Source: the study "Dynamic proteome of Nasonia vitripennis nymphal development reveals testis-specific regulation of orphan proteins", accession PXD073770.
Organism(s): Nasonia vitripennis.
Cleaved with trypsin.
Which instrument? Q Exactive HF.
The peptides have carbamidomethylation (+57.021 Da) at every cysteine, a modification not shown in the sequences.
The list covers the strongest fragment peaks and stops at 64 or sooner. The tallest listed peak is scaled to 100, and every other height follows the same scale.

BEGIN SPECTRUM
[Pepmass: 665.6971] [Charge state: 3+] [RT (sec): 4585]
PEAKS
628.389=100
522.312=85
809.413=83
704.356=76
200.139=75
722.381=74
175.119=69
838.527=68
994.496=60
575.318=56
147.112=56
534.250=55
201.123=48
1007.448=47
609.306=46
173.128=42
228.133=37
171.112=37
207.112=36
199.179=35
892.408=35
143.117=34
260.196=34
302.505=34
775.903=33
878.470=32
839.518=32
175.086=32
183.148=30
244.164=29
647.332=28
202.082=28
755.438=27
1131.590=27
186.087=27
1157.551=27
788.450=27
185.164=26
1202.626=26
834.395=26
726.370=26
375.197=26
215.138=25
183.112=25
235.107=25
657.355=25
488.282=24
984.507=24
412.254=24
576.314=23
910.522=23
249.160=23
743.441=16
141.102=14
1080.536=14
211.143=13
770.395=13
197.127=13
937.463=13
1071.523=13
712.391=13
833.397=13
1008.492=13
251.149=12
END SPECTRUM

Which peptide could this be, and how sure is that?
{"KLVMGVPLYGQSFSLAER": "99%"}

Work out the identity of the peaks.
mz,ion
175.119,y1
375.197,y3
488.282,y4
575.318,y5
628.389,b6
722.381,y6
809.413,y7
838.527,b8
937.463,y8
994.496,y9
1157.551,y10
Probable second peptide in the scan: NIVACGAGFVDGMGLGDNTK, charge 3, m/z 665.98; its peaks: y1 147.112, b2 228.133, y5 534.250, y6 647.332, y7 704.356, y10 1007.448